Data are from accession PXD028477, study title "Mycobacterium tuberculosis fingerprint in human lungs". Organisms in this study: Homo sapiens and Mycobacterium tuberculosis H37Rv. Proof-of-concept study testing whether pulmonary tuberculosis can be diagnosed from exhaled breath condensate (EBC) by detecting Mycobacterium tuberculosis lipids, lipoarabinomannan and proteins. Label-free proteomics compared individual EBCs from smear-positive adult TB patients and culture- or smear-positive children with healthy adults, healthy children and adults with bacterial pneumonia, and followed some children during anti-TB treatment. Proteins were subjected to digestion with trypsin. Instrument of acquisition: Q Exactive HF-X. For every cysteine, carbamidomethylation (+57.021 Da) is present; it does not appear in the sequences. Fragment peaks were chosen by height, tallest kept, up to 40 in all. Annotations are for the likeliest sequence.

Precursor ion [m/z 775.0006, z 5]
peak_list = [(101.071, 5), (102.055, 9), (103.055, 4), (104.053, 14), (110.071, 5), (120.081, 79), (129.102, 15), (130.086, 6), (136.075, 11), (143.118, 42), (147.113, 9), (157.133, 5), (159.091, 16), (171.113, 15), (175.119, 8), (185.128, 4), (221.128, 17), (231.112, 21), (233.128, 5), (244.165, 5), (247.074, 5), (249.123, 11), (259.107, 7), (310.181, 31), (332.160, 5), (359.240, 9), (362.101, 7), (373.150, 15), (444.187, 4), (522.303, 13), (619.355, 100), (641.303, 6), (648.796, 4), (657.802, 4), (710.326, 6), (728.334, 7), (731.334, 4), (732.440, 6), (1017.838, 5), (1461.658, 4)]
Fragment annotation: y5 619.355 | F immonium 120.081 | internal LG-CO 143.118 | y5++ 310.181 | W immonium 159.091 | b4-H2O 373.150 | internal LG 171.113 | y4 522.303 | Y immonium 136.075 | a1 102.055 | y3 359.240 | y1 175.119 | b7 728.334 | b6 641.303 | y6 732.440 | b7-H2O 710.326 | H immonium 110.071 | Q immonium 101.071 | internal PYA 332.160 | internal AI-CO 157.133 | b13-H2O++ 648.796 | internal AI 185.128 | b14 1461.658 | b14++ 731.334 | b13++ 657.802
Proposed sequence: EGFGHLSPTGTTEFWLGNEKIHLISTQSAIPYALR (0.90)
Modified residues: none | Molecular formula: C177H268N46O52 | Monoisotopic mass: 3869.9741 Da | Precursor mass error: -1.9 ppm | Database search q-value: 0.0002 | Observed mass: 3869.967 Da